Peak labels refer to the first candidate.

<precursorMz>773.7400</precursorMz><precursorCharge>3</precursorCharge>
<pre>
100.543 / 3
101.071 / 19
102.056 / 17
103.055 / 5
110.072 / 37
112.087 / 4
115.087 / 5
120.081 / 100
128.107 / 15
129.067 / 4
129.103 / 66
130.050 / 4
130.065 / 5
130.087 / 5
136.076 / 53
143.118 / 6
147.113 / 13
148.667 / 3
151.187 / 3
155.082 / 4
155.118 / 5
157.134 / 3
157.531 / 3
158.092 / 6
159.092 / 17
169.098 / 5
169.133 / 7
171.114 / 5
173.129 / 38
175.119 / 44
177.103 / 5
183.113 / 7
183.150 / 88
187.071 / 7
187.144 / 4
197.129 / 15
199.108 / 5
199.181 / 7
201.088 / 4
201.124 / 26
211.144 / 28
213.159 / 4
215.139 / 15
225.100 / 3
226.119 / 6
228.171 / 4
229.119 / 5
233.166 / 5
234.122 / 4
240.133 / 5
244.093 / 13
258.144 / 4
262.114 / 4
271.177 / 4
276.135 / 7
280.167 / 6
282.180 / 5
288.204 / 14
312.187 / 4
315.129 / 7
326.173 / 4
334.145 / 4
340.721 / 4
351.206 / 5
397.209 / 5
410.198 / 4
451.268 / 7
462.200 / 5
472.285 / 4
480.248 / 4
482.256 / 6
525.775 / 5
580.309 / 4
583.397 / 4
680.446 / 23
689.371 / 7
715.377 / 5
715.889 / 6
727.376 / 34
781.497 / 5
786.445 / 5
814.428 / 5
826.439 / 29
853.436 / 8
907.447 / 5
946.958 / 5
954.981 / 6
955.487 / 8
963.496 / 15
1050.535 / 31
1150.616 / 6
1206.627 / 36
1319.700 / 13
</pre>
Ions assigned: {"175.119": "y1+ +R", "288.204": "y2+ +I", "451.268": "y3+ +Y", "580.309": "y4+ +E", "727.376": "y5+ +F", "826.439": "y6+ +V", "963.496": "y7+ +H", "482.256": "y7++", "1050.535": "y8+ +S", "525.775": "y8++", "1206.627": "y10+ +GV", "1319.700": "y11+ +L", "954.981": "y16++", "201.124": "b2+ +VT", "158.092": "y1-NH3+", "271.177": "y2-NH3+", "715.377": "y12-H2O++", "853.436": "y14-NH3++", "183.113": "b2-H2O+", "280.167": "b3-H2O+", "173.129": "a2+", "143.118": "internal-LG-CO", "171.114": "internal-LG", "183.150": "internal-PI-CO", "187.071": "internal-AD", "199.108": "internal-TP", "211.144": "internal-PI", "225.100": "internal-SH", "244.093": "internal-DQ", "276.135": "internal-QF", "282.180": "internal-PIA", "315.129": "internal-ADQ", "397.209": "internal-PIAD", "462.200": "internal-ADQF", "101.071": "Q immonium", "102.056": "E immonium", "110.072": "H immonium", "112.087": "R-NH3 immonium", "120.081": "F immonium", "136.076": "Y immonium", "955.487": "y16++ isotope"}
Leading candidate: VTPIADQFQLGVSHVFEYIR (prob. 99%)
Precursor mass error: -3.3 ppm
Taxon: Homo sapiens
Observed mass: 2318.198 Da
Order not fixed by the main ion series: V1-T2, P3-I4, A5-Q9, G11-V12

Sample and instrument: The sample derives from Homo sapiens. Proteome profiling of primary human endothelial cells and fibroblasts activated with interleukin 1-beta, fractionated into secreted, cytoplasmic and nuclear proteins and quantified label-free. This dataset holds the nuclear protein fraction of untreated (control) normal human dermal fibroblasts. Conditions of this sample: material: primary fibroblasts; treatment: untreated control; extract: nuclear protein fraction; method: LC-MS/MS Q Exactive, data-dependent, label-free. The technique used to fragment the peptides was HCD.